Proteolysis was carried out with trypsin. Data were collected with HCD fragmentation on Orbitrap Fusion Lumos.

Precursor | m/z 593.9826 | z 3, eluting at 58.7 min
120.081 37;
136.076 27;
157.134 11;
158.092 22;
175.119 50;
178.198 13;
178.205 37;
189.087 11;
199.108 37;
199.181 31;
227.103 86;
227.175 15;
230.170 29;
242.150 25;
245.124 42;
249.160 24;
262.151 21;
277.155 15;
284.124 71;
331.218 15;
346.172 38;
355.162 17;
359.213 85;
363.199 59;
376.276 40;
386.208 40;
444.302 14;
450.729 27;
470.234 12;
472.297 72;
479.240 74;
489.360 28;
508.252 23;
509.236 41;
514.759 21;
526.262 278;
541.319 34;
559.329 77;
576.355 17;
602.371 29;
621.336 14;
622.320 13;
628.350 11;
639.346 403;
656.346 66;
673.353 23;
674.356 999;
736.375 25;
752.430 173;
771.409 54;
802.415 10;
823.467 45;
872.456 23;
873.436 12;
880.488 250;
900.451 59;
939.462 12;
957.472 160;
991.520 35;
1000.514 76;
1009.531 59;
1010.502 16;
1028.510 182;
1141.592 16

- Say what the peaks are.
  - 175.119: y1
- 262.151: y2
- 363.199: y3
- 526.262: y4
- 639.346: y5
- 752.430: y6
- 823.467: y7
- 880.488: y8
- 1009.531: y9
- 359.213: b1
- 472.297: b2
- 559.329: b3
- 674.356: b4
- 771.409: b5
- 900.451: b6
- 957.472: b7
- 1028.510: b8
- 1141.592: b9
- 158.092: y1-NH3
- 245.124: y2-NH3
- 346.172: y3-NH3
- 508.252: y4-H2O
- 509.236: y4-NH3
- 621.336: y5-H2O
- 622.320: y5-NH3
- 991.520: y9-H2O
- 541.319: b3-H2O
- 656.346: b4-H2O
- 939.462: b7-H2O
- 1010.502: b8-H2O
- 331.218: a1
- 444.302: a2
- 872.456: a6
- 1000.514: a8
- 189.087: TS internal
- 199.108: PE-CO internal
- 199.181: II-CO internal
- 227.103: PE internal
- 227.175: II internal
- 242.150: GAI internal
- 249.160: IY-CO internal
- 277.155: IY internal
- 284.124: PEG internal
- 355.162: PEGA internal
- 136.076: Imm-Y
- 230.170: cleaved tag

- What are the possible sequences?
  [+229.1629]-ELSDPEGAIIYTSR (99%)